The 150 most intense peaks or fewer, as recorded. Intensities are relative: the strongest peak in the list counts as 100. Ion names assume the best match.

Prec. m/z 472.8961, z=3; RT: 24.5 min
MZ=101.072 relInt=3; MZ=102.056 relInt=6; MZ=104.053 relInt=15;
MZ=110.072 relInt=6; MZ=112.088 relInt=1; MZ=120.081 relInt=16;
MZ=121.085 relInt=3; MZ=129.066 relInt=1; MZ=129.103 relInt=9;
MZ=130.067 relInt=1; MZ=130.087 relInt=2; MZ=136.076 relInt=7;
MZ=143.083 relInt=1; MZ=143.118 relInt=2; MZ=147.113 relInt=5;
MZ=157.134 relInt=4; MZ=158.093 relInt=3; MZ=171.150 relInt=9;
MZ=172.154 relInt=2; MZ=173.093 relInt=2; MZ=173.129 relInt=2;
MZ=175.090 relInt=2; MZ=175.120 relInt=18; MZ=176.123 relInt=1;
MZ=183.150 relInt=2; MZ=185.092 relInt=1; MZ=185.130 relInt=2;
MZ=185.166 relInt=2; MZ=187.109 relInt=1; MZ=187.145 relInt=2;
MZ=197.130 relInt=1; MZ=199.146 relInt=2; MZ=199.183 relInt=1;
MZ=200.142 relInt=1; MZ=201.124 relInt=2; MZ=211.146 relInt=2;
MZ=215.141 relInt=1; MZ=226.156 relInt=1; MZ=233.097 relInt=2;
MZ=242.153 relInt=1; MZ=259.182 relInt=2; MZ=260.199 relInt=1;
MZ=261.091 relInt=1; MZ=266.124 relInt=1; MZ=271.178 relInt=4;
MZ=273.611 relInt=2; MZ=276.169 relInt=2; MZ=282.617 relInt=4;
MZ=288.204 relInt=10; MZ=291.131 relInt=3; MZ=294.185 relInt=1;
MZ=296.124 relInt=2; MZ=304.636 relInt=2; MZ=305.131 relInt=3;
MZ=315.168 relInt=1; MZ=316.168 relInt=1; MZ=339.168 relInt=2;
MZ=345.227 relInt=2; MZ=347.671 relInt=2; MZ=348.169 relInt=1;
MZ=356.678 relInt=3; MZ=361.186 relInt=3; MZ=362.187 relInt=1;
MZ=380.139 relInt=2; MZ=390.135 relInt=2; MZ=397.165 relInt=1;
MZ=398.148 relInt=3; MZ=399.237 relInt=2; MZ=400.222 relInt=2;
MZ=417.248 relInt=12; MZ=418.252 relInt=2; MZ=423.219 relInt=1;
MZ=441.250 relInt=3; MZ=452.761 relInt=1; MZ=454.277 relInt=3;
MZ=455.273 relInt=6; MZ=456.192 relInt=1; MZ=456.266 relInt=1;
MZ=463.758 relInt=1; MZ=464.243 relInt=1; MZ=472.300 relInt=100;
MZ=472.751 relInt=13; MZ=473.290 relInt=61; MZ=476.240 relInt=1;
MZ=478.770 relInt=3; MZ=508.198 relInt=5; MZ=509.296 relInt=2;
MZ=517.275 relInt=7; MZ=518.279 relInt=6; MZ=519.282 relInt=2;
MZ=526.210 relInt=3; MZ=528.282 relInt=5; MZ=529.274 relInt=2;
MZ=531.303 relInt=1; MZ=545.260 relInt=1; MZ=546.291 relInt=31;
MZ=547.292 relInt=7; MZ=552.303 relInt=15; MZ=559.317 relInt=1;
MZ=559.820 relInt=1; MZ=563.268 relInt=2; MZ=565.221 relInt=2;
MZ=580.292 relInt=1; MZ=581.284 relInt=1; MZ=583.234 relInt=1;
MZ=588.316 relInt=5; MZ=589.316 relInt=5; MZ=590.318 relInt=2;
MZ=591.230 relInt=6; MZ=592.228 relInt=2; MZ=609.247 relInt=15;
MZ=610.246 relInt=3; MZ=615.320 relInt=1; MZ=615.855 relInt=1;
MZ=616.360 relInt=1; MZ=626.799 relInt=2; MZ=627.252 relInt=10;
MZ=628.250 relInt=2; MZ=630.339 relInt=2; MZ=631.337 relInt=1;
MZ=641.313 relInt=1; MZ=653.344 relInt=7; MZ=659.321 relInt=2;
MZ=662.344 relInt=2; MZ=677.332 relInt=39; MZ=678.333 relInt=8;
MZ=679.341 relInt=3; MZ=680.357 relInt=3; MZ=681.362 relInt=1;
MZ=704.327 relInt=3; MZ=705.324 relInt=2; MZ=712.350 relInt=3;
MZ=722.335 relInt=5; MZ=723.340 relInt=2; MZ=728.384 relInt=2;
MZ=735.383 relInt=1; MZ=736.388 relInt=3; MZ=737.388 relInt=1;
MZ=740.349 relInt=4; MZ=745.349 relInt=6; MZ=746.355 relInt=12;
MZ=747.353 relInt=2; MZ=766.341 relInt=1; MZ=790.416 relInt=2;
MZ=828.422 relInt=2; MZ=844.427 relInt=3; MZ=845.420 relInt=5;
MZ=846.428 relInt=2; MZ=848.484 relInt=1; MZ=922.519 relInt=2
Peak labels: [(175.120, "y(1) +R"), (288.204, "y(2) +L"), (417.248, "y(3) +E"), (546.291, "y(4) +E"), (677.332, "y(5) +M"), (339.168, "y(5)++"), (790.416, "y(6) +L"), (261.091, "b(2) +EM"), (398.148, "b(3) +H"), (526.210, "b(4) +Q"), (627.252, "b(5) +T"), (740.349, "b(6) +L"), (158.093, "y(1)-NH3"), (271.178, "y(2)-NH3"), (399.237, "y(3)-H2O"), (400.222, "y(3)-NH3"), (528.282, "y(4)-H2O"), (659.321, "y(5)-H2O"), (380.139, "b(3)-H2O"), (508.198, "b(4)-H2O"), (609.247, "b(5)-H2O"), (305.131, "b(5)-H2O++"), (722.335, "b(6)-H2O"), (102.056, "a(1)"), (233.097, "a(2)"), (712.350, "a(6)"), (187.145, "internal TL-CO"), (197.130, "internal TL-H2O"), (215.141, "internal TL"), (266.124, "internal HQ"), (390.135, "internal MEE"), (397.165, "internal MHQ"), (101.072, "immonium Q"), (104.053, "immonium M"), (110.072, "immonium H"), (112.088, "immonium R-NH3"), (176.123, "y(1) 13C"), (418.252, "y(3) 13C"), (547.292, "y(4) 13C"), (610.246, "b(5)-H2O 13C"), (628.250, "b(5) 13C"), (678.333, "y(5) 13C"), (679.341, "y(5) 13C2"), (723.340, "b(6)-H2O 13C")]
Proposed sequence: EMHQTLMEELR
Match confidence: confident, 99%
Formula: C58H97N17O20S2
Intensity explained: 36%
Bonds covered: 9 of 10
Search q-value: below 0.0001

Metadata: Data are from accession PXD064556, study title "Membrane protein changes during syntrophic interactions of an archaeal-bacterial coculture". Species in the dataset: Nitratidesulfovibrio vulgaris str. Hildenborough and Methanococcus maripaludis S2. Recorded for this sample: material: whole cells; medium: CCMA medium, anaerobic, 37 °C; time: stationary phase. Digest: trypsin. Setup: Orbitrap Exploris 480, HCD.